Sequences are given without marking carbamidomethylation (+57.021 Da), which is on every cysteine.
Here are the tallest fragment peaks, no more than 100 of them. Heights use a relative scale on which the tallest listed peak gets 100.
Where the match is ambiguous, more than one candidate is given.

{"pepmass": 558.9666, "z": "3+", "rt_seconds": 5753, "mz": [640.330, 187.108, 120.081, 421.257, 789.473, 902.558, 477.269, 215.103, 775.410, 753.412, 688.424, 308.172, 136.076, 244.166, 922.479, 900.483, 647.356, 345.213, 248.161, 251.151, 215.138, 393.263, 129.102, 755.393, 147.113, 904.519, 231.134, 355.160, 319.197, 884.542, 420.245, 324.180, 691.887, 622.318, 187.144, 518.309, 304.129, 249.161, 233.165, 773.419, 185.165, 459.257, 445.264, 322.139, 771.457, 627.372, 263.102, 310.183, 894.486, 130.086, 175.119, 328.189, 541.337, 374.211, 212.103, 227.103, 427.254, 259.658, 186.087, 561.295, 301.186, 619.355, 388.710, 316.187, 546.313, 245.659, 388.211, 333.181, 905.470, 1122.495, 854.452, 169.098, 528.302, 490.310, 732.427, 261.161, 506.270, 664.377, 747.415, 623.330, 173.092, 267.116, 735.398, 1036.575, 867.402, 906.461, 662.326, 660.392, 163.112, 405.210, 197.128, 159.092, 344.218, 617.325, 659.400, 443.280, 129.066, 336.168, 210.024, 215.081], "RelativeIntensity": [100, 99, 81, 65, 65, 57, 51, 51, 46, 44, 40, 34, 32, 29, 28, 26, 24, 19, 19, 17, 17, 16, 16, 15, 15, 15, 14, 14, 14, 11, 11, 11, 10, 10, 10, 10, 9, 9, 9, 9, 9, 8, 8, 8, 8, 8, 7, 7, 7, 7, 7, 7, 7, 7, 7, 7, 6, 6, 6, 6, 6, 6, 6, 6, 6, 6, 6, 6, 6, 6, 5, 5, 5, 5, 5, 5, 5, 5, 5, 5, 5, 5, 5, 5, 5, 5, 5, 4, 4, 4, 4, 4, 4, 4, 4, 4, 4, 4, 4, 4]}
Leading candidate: LHGLPEQFLYGTATK, 99%
Modifications: none
Elemental formula: C78H119N19O22
Calculated monoisotopic mass: 1673.8777 Da
Share of listed intensity explained: 53%
Bond coverage: 13 of 14
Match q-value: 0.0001
Protein: DNA topoisomerase 2-beta (TOP2B, Q02880)
Residues: 698-712
Taxon: Homo sapiens
Measured neutral mass: 1673.878 Da
Residues whose order the peaks leave open: L1-H2
Ion assignments: imm. F at 120.081, y1-H2O at 129.102, y1-NH3 at 130.086, imm. Y at 136.076, y1 at 147.113, internal TA at 173.092, internal PE at 227.103, y2-NH3 at 231.134, internal FL-CO at 233.165, y2 at 248.161, b2 at 251.151, b5^2+ at 259.658, internal FL at 261.161, y3-H2O at 301.186, internal YGT-H2O at 304.129, b3 at 308.172, y3 at 319.197, internal YGT at 322.139, b6^2+ at 324.180, internal PEQ at 355.160, b7^2+ at 388.211, a4 at 393.263, y4 at 420.245, b4 at 421.257, y5-H2O at 459.257, y5 at 477.269, a5 at 490.310, b5 at 518.309, a6 at 619.355, y6-H2O at 622.318, y6 at 640.330, b6 at 647.356, y7-H2O at 735.398, a7 at 747.415, y7 at 753.412, b7 at 775.410, a8 at 894.486, y8 at 900.483, b8 at 922.479

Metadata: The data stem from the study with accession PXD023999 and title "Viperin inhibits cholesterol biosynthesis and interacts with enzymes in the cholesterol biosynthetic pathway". The sample was prepared from Homo sapiens. Recorded for this sample: strain: HEK293T; material: cells; genotype: 3x-FLAG empty vector; treatment: anti-FLAG pull-down; extract: anti-FLAG immunoprecipitation. Protease used: trypsin. Instrument: Orbitrap Fusion, HCD.